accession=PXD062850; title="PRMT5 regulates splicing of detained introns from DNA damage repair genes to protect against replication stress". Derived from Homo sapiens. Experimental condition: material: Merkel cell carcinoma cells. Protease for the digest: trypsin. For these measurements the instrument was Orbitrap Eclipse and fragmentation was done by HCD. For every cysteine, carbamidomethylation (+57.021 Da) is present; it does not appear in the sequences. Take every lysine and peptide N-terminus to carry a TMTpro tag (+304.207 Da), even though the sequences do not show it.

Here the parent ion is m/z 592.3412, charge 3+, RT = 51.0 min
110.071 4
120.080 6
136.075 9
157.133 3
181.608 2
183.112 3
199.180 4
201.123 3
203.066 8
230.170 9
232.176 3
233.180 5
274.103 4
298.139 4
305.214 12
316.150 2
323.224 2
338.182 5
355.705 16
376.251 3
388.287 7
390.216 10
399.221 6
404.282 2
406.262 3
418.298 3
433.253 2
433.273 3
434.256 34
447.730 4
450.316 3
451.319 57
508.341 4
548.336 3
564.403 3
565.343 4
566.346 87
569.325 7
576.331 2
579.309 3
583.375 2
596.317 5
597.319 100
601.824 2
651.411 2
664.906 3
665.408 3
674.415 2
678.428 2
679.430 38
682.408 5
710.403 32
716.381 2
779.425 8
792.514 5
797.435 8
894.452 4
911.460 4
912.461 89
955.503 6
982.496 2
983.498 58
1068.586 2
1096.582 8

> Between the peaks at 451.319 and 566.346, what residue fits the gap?
The step is 115.027; aspartate (D) has residue mass 115.027 and matches it.

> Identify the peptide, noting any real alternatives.
EYLSDALLDK [confident, 99%]

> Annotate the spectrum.
y(1) 451.319 | y(2) 566.346 | y(3) 679.430 | y(4) 792.514 | b(1) 434.256 | b(2) 597.319 | b(3) 710.403 | b(4) 797.435 | b(5) 912.461 | b(6) 983.498 | b(7) 1096.582 | y(2)-H2O 548.336 | b(2)-H2O 579.309 | b(4)-H2O 779.425 | b(5)-H2O 894.452 | a(1) 406.262 | a(2) 569.325 | a(3) 682.408 | a(6) 955.503 | a(7) 1068.586 | int. LS-H2O 183.112 | int. LS 201.123 | int. SD 203.066 | int. SDA 274.103 | int. LSD-H2O 298.139 | int. LSD 316.150 | imm. Y 136.075 | whole tag 305.214

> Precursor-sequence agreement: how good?
The error is +0.5 ppm, given a calculated m/z of 592.3409.

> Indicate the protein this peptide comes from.
Kinase D-interacting substrate of 220 kDa (KIDINS220, Q9ULH0), residues 1571 to 1580.

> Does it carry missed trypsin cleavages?
Count: 0.